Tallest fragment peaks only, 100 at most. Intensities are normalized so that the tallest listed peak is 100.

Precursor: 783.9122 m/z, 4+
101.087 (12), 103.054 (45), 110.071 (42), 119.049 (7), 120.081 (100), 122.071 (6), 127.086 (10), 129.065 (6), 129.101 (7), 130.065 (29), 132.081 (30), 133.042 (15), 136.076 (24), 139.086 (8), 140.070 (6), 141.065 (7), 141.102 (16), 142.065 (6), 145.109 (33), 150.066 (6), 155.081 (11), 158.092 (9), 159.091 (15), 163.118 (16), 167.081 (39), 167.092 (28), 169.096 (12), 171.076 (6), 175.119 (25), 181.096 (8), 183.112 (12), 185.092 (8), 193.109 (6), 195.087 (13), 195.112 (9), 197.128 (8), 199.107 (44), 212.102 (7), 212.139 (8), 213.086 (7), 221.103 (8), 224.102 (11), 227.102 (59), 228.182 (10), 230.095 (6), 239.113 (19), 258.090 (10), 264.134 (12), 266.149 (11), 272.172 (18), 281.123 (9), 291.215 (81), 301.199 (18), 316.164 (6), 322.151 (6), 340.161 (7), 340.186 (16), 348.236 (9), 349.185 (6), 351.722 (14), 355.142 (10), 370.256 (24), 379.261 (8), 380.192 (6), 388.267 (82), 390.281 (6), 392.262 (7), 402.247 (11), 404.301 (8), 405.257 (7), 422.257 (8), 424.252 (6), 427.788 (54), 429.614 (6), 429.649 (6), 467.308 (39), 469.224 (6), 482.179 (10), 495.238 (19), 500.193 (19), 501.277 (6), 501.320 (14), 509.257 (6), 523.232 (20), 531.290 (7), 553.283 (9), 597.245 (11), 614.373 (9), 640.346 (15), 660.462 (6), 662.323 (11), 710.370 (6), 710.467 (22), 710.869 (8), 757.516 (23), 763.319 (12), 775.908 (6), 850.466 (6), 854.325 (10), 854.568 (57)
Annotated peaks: 291.215 y1, 388.267 y2, 660.462 y3, 757.516 y4, 379.261 y4 2+, 854.568 y5, 427.788 y5 2+, 501.320 y6 2+, 239.113 b2, 340.161 b3, 500.193 b4, 597.245 b5, 854.325 b7, 370.256 y2-H2O, 221.103 b2-H2O, 322.151 b3-H2O, 482.179 b4-H2O, 212.102 internal GGP, 266.149 internal PAP, 340.186 internal PEL, 355.142 internal C(cam)PP, 467.308 internal PPK(itraq4), 523.232 internal PPC(cam)PA, 614.373 internal FPPK(itraq4), 110.071 imm(H), 120.081 imm(F), 133.042 imm(C(cam)), 145.109 tag ion
Suggested sequence: THTC(cam)PPC(cam)PAPELLGGPSVFLFPPK(itraq4)PK(itraq4), very likely, 90%
Elemental formula: C140[13C]6H226N34[15N]2O36S2
Calculated monoisotopic mass: 3131.6544 Da
Matched intensity: 45%
Neutral mass: 3131.620 Da

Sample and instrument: Material from Homo sapiens was analysed. Experimental condition: material: brain vessel tissue; groups in itraq mix: control and three intracranial aneurysm subgroups (pooled). The digestion used trypsin. Instrument: LTQ Orbitrap; fragmentation: HCD.